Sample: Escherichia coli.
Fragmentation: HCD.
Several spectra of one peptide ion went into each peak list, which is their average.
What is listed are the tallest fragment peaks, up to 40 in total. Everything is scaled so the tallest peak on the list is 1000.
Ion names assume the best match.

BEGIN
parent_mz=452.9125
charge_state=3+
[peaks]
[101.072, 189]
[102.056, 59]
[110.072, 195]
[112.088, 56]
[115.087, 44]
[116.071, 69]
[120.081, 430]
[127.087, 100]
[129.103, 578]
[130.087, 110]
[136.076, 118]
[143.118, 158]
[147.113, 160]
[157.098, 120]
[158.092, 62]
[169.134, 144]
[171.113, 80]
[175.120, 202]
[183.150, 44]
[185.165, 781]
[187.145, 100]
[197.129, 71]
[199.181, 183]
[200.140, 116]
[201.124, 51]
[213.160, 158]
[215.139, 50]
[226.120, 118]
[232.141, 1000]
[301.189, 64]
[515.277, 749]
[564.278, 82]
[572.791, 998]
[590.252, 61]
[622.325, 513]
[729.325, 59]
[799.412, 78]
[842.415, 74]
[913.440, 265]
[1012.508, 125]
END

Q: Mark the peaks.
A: 102.06 = imm(E), 112.09 = imm(R-NH3), 143.12 = GL-CO internal, 158.09 = y1-NH3, 171.11 = GL internal, 175.12 = y1, 185.17 = a2, 213.16 = b2, 232.14 = y2, 515.28 = y9^2, 564.28 = y10-NH3^2, 572.79 = y10^2, 590.25 = y5, 622.33 = y11^2, 729.33 = y6-NH3, 842.42 = y7-NH3

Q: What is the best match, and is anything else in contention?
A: IVDGLLRENDGR (prob. 99%)

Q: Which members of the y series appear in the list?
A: y1, y2, y5, y9, y10 and y11.